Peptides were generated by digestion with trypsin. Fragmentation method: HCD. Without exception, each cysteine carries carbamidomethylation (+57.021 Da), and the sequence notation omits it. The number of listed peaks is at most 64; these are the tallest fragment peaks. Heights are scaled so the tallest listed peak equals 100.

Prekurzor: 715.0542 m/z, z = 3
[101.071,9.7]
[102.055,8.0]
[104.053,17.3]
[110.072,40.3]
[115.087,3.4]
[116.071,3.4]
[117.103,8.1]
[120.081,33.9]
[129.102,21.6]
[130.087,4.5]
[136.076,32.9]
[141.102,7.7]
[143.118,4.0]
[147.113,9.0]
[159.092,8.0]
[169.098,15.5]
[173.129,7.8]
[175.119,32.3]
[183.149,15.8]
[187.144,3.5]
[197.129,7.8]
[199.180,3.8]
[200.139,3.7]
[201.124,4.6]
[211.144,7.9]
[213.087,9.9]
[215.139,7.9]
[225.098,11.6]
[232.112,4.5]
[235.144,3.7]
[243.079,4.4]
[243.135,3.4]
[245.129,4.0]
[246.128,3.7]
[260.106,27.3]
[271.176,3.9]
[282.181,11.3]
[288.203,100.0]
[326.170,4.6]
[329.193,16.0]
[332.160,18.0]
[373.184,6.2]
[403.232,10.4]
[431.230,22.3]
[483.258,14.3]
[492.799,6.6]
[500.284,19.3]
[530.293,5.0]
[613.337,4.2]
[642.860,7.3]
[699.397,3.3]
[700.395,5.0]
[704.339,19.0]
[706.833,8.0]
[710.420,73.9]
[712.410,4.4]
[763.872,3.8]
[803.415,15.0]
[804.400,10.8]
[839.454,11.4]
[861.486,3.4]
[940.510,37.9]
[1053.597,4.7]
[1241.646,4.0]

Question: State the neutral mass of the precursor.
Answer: Neutral mass = 3 × (m/z − 1.00728) = 2142.141 Da.

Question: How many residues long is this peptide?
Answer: Residues: 19.

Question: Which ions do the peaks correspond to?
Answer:
  102.055 immonium E
  104.053 immonium M
  136.076 immonium Y
  141.102 internal PA-CO
  169.098 internal PA
  175.119 y1
  183.149 internal LP-CO
  187.144 internal IT-CO
  197.129 internal IT-H2O
  211.144 internal LP
  213.087 internal PD
  215.139 internal IT
  232.112 a2
  260.106 b2
  271.176 y2-NH3
  282.181 internal LPA
  288.203 y2
  326.170 internal IPD
  332.160 internal PAY
  373.184 b3
  403.232 y3
  431.230 internal PAYV
  483.258 y4-NH3
  500.284 y4
  704.339 b6
  710.420 y6
  803.415 b7
  839.454 y7
  940.510 y8
  1053.597 y9
  1241.646 y11

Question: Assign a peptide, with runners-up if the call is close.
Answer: VCLPAYVVGMITEPIPDIR
Posterior probability: 0.90

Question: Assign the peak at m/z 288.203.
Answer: At m/z 288.203 the ion is y2, which denotes the last 2 residues (IR), charge 1+.

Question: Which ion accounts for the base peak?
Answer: m/z 288.203 represents y2, namely the last 2 residues (IR), charge 1+.

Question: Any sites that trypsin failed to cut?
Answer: Missed sites: 0.